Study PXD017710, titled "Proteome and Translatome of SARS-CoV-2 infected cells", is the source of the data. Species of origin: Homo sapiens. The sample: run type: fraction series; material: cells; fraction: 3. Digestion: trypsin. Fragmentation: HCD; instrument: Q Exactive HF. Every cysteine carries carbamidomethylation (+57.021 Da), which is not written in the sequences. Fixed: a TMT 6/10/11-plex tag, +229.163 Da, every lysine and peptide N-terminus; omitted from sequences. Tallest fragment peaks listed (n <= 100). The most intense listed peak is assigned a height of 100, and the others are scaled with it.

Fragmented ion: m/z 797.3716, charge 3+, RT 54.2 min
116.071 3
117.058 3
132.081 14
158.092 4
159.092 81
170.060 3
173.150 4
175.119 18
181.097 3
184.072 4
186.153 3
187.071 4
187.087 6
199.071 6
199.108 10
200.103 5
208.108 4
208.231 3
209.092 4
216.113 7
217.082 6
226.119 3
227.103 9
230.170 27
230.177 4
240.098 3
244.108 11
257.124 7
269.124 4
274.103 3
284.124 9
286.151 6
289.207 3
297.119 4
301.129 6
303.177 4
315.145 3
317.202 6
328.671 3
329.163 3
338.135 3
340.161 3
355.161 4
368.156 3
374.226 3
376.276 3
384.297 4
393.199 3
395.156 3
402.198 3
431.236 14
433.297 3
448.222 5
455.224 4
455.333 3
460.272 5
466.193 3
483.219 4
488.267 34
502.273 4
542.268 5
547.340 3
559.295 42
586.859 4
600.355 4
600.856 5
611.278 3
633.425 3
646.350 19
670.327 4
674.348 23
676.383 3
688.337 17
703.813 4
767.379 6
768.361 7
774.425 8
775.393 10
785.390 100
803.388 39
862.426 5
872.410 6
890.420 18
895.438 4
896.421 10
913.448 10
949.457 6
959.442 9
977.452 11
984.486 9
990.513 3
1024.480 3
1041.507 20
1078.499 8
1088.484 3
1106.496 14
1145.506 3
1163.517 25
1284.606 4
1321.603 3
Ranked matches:
1. SGNWESSEGWGAQPEGAGAQR, confident, 99%
Modified residues: only the fixed ones | Theoretical neutral mass: 2389.0886 Da | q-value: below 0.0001 | Source protein: Sorting nexin-9 (SNX9, Q9Y5X1) | Neutral mass: 2389.093 Da
Peak identities:
175.119,y_1 +R
303.177,y_2 +Q
431.236,y_4 +GA
502.273,y_5 +A
559.295,y_6 +G
688.337,y_7 +E
785.390,y_8 +P
393.199,y_8++
913.448,y_9 +Q
984.486,y_10 +A
1041.507,y_11 +G
1284.606,y_13 +GW
317.202,b_1 +S
374.226,b_2 +G
488.267,b_3 +N
674.348,b_4 +W
803.388,b_5 +E
890.420,b_6 +S
977.452,b_7 +S
1106.496,b_8 +E
1163.517,b_9 +G
158.092,y_1-NH3
286.151,y_2-NH3
542.268,y_6-NH3
670.327,y_7-H2O
767.379,y_8-H2O
768.361,y_8-NH3
895.438,y_9-H2O
896.421,y_9-NH3
448.222,y_9-H2O++
1024.480,y_11-NH3
872.410,b_6-H2O
959.442,b_7-H2O
1088.484,b_8-H2O
1145.506,b_9-H2O
289.207,a_1
460.272,a_3
646.350,a_4
775.393,a_5
862.426,a_6
949.457,a_7
1078.499,a_8
187.071,internal EG
199.071,internal ES-H2O
199.108,internal PE-CO
200.103,internal AQ
209.092,internal PE-H2O
216.113,internal GW-CO
217.082,internal ES
226.119,internal QP
227.103,internal PE
244.108,internal GW
257.124,internal GAQ
274.103,internal SEG
284.124,internal PEG
301.129,internal NW
315.145,internal WGA
355.161,internal QPE
483.219,internal PEGAGA
159.092,immonium W
230.170,whole tag